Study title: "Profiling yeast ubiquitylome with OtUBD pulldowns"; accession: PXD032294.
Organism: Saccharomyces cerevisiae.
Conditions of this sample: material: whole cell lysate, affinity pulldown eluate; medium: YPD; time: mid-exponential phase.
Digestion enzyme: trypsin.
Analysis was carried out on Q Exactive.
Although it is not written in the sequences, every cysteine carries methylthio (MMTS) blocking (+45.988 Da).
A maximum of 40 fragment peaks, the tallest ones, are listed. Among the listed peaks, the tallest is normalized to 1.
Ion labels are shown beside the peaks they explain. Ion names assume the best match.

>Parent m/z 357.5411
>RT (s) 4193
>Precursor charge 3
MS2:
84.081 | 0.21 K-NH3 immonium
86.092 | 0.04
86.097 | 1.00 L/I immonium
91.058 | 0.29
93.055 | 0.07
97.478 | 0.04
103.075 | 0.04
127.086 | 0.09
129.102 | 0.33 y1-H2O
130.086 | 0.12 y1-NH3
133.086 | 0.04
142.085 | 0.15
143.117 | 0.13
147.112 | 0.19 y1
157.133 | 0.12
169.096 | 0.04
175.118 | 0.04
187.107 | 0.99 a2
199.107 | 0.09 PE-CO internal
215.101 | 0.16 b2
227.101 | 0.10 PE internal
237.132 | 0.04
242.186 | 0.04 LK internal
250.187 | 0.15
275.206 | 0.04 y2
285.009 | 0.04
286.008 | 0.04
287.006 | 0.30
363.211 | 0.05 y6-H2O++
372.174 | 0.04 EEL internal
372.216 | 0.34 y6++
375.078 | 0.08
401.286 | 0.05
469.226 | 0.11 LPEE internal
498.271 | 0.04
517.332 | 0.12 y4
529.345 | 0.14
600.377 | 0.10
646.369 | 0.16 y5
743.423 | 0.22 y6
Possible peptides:
1. DVLPEELKK	confident
Modifications: none; Chemical formula: C48H83N11O16; Error: -0.4 ppm; Matched intensity: 68%; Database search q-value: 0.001; Species: Saccharomyces cerevisiae; Order taken from the database: D1-V2, E6-L7